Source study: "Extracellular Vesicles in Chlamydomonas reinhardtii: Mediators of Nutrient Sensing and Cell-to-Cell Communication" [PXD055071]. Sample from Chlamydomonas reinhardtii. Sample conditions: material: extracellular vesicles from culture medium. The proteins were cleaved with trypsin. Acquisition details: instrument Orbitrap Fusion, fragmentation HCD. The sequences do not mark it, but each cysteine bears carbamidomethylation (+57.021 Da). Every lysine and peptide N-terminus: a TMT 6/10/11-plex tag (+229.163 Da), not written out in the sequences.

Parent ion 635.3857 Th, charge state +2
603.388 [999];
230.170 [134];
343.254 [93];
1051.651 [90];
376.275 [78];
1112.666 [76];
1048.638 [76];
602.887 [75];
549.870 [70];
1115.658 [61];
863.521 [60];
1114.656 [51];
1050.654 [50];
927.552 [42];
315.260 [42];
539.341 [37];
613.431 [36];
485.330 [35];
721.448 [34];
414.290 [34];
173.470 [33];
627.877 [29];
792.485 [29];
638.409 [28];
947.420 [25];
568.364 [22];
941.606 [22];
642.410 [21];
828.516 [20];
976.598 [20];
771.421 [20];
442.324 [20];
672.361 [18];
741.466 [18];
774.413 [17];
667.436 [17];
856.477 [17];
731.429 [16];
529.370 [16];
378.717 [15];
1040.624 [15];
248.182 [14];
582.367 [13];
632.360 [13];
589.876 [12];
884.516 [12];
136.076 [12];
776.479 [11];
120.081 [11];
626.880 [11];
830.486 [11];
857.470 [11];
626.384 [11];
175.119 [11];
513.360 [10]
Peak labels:
y1 +K	376.275
y2 +Y	539.341
y3 +V	638.409
y5 +AM(+15.99)	856.477
b1 +L	343.254
b2 +A	414.290
b3 +A	485.330
b4 +M(+15.99)	632.360
b5 +V	731.429
y4-CH4SO	721.448
y5-CH4SO	792.485
y6-CH4SO	863.521
b4-CH4SO	568.364
b5-CH4SO	667.436
a1	315.260
precursor-CH4SO++	603.388
precursor-H2O++	626.384
precursor-NH3++	626.880
imm(Y)	136.076
cleaved tag	230.170
Call: LAAM(+15.99)VYK (0.99)
PTMs: oxidation on M4
Elemental formula: C53[13C]8H102N10[15N]2O14S
Calculated monoisotopic mass: 1268.7568 Da
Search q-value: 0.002
Source protein: Clathrin heavy chain (CHLRE_02g101400v5, A0A2K3E2B8)
Order not fixed by the main ion series: none